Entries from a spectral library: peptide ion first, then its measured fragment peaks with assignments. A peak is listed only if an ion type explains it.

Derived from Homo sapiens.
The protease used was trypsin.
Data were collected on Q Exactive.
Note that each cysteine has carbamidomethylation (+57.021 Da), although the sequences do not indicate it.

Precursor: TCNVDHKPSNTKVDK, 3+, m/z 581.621
<pre>
147.112   9% <y1>
234.090   7% <a2>
262.085   23% <b2>
262.139   6% <y2>
299.133   2% <int PSN>
361.207   6% <y3>
376.128   4% <b3>
381.187   4% <int DHK>
466.202   2% <int NVDH>
528.275   4% <int PSNTK>
575.617   14% <precursor-H2O^3>
634.835   6% <y11^2>
684.363   6% <y12^2>
684.871   6% <y12^2+i>
704.388   3% <y6>
727.281   2% <b6>
798.869   7% <b14^2>
855.380   10% <b7>
870.466   5% <y8-H2O>
888.477   100% <y8>
1016.569   3% <y9>
1463.745   18% <y13-H2O>
1481.765   56% <y13>
1641.806   10% <y14>
1742.849   79% <precursor>
</pre>
ID confidence: secure, 99%